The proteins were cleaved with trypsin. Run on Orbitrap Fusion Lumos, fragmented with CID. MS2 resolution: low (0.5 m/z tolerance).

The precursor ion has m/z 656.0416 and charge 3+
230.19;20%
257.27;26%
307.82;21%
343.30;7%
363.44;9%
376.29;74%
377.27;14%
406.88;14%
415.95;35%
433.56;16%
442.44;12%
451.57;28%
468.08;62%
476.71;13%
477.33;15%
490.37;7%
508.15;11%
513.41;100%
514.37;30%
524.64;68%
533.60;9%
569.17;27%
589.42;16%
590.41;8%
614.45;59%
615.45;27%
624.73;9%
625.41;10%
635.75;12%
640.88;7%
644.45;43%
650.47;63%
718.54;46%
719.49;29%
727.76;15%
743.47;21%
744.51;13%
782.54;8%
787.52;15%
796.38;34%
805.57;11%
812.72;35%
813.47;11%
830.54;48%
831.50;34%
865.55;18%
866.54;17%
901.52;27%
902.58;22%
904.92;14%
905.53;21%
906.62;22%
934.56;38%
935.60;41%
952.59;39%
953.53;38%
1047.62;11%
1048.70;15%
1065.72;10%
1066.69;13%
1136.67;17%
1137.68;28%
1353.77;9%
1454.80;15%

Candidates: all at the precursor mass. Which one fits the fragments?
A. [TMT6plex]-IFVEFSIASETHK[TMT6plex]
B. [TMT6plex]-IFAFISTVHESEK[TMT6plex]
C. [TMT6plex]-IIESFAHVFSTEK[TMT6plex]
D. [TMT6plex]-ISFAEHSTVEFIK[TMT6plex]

A

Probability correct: 99%
Matched peaks:
513.41	y2
376.29	y1
524.64	b7-H2O^2
650.47	p-H2O^3
468.08	b6-H2O^2
614.45	y3
830.54	y5
718.54	b4 or b11-H2O^2
952.59	b6
934.56	b6-H2O
415.95	y5^2
812.72	y12^2
796.38	b12^2
514.37	y2 13C
451.57	y6^2
615.45	y3 13C
901.52	y6
569.17	b8^2
257.27	y2^2
743.47	y4
307.82	y3^2
865.55	b5
1136.67	b8
433.56	b5^2
589.42	b3
727.76	b11^2
377.27	y1 13C
744.51	y4 13C
476.71	b6^2
442.44	y6-H2O^2
508.15	y7^2
1047.62	b7-H2O
1065.72	b7
624.73	y9^2
533.60	b7^2
590.41	b3 13C
343.30	b1
490.37	b2